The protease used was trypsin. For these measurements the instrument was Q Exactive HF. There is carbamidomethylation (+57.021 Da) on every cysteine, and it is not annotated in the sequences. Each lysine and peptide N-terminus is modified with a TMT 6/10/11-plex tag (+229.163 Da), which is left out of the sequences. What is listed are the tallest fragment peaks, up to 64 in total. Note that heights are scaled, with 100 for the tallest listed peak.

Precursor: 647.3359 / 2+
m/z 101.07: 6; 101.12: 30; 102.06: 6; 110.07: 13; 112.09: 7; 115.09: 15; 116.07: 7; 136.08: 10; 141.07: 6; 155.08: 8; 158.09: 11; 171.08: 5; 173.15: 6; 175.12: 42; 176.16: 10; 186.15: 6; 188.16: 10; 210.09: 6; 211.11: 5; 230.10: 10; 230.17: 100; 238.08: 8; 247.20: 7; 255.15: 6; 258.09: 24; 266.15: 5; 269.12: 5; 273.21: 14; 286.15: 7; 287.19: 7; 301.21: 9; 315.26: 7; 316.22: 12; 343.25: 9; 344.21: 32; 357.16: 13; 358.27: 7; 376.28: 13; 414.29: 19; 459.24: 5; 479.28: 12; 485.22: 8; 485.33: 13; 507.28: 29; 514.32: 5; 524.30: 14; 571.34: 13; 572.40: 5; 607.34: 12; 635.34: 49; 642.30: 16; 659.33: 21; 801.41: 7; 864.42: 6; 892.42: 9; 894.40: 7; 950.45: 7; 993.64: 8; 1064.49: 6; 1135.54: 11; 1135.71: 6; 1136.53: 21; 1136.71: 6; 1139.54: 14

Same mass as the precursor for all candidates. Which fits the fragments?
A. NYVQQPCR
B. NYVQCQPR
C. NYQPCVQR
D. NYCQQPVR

C. The number of matched b and y ions is 4 for A, 4 for B, 7 for C and 4 for D.

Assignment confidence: firm
Identified fragments: 175.12 y1, 659.33 y5, 950.45 y7, 344.21 b1, 507.28 b2, 635.34 b3, 892.42 b5, 158.09 y1-NH3, 286.15 y2-NH3, 642.30 y5-NH3, 316.22 a1, 479.28 a2, 607.34 a3, 864.42 a5, 357.16 int. PCV, 485.22 int. QPCV, 101.07 Imm-Q, 112.09 Imm-R-NH3, 136.08 Imm-Y, 230.17 intact tag